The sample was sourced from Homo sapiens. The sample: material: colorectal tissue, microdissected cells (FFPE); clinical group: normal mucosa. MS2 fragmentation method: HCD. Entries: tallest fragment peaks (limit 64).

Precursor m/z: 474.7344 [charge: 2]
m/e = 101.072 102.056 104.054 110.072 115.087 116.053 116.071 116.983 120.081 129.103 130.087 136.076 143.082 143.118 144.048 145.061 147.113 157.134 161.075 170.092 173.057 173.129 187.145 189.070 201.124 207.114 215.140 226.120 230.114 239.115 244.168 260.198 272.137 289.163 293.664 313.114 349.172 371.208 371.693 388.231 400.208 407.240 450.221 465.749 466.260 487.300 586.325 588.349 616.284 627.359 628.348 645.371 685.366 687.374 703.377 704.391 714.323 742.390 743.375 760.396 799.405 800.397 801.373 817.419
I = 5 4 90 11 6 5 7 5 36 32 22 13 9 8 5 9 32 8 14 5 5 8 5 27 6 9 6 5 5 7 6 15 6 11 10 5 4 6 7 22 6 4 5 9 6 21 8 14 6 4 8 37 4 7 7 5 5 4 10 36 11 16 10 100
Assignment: MGN[+0.9840]GTVVRN, confident, 99%
Mods: deamidation on N3
Chemical formula: C37H65N13O14S
Monoisotopic mass: 947.4495 Da
Mass error: +5.0 ppm
Explained intensity: 56%
Measured neutral mass: 947.454 Da
Annotated peaks: 817.419 = y8, 104.054 = imm(M), 645.371 = y6, 760.396 = y7, 189.070 = b2, 388.231 = y3, 487.300 = y4, 800.397 = y8-17, 588.349 = y5, 161.075 = a2, 289.163 = y2, 799.405 = y8-18, 743.375 = y7-17, 145.061 = internal GN[+0.9840]-28, 173.129 = internal TV-28, 628.348 = y6-17, 371.693 = y7-18^2+, 272.137 = y2-17, 201.124 = internal TV, 371.208 = y3-17, 400.208 = y8-18^2+, 173.057 = internal GN[+0.9840], 742.390 = y7-18, 627.359 = y6-18